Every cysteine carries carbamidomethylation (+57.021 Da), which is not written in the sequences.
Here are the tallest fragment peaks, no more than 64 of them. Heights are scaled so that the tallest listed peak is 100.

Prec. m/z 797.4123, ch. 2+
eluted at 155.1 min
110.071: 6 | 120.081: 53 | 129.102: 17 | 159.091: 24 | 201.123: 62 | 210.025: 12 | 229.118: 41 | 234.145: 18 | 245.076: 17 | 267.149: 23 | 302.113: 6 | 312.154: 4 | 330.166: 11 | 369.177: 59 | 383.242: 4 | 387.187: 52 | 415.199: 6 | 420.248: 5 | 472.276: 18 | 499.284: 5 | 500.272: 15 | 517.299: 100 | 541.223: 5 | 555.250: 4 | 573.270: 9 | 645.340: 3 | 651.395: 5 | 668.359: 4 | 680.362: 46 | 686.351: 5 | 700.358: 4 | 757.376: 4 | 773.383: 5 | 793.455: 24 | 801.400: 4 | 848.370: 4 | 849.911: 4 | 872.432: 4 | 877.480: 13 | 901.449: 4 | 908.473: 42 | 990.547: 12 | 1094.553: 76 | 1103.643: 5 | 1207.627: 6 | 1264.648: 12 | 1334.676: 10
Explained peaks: 234.145 = y2, 420.248 = y4, 517.299 = y5, 680.362 = y6, 908.473 = y8, 1094.553 = y9, 1207.627 = y10, 1264.648 = y11, 229.118 = b2, 330.166 = b3, 387.187 = b4, 500.272 = b5, 686.351 = b6, 129.102 = y1-H2O, 499.284 = y5-H2O, 312.154 = b3-H2O, 369.177 = b4-H2O, 201.123 = a2, 472.276 = a5, 302.113 = int(WD), 415.199 = int(IWD), 159.091 = imm(W)
Peptide candidates:
  DITGIWDIYPSVSK	99%
Modified residues: none
Formula: C74H112N16O23
Theoretical neutral mass: 1592.8086 Da
Error: +0.9 ppm
Matched intensity: 72%
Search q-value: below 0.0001
Organism: Caenorhabditis elegans
Neutral mass: 1592.810 Da
Order not shown by the fragments: D1-I2, D7-I8, S11-V12, S13-K14

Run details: The sample is from Caenorhabditis elegans. The study asks whether mild iron depletion, through frataxin silencing or the iron chelator bipyridine, protects C. elegans against hypoxia-, age- and proteotoxicity-induced neuromuscular decline, possibly by counteracting ferroptosis. Proteomics of worm lysates was used to examine the mechanism. The sample: material: whole worms; extract: tryptic digest of worm lysate. The peptides result from digestion with trypsin. Which instrument? Q Exactive.